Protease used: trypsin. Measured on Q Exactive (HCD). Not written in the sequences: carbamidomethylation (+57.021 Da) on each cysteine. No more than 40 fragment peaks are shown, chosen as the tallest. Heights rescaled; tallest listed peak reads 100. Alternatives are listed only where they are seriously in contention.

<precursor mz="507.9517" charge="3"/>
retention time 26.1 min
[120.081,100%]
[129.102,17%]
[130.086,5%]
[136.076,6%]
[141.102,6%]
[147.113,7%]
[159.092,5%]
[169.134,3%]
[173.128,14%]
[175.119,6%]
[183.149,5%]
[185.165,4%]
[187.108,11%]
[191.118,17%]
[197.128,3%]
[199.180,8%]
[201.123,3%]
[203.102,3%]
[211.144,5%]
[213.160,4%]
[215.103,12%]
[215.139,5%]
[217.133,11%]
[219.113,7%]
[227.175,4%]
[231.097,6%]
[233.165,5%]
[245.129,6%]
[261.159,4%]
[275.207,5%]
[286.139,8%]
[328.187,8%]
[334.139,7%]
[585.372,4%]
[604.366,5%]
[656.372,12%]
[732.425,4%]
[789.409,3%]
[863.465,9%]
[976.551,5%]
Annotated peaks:
ion	m/z
y1 +K	147.113
y2 +K	275.207
y5 +SEL	604.366
y6 +Q	732.425
y7 +M	863.465
y8 +L	976.551
b2 +FA	219.113
b3 +D	334.139
y1-H2O	129.102
y1-NH3	130.086
a2	191.118
int(VL-CO)	185.165
int(DV-CO)	187.108
int(LL-CO)	199.180
int(VL)	213.160
int(DV)	215.103
int(LL)	227.175
int(ADV)	286.139
int(DVL)	328.187
F immonium	120.081
Candidates:
1. FADVLLMQSELKK (confidence 99%)
Modified residues: none
Elemental formula: C69H116N16O20S
Calculated mass: 1520.8273 Da
Mass error: +4.0 ppm
Share of listed intensity explained: 68%
Backbone bonds with an ion: 8 of 12
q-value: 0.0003
Measured neutral mass: 1520.833 Da
Order not shown by the fragments: F1-A2, V4-L5, S9-L11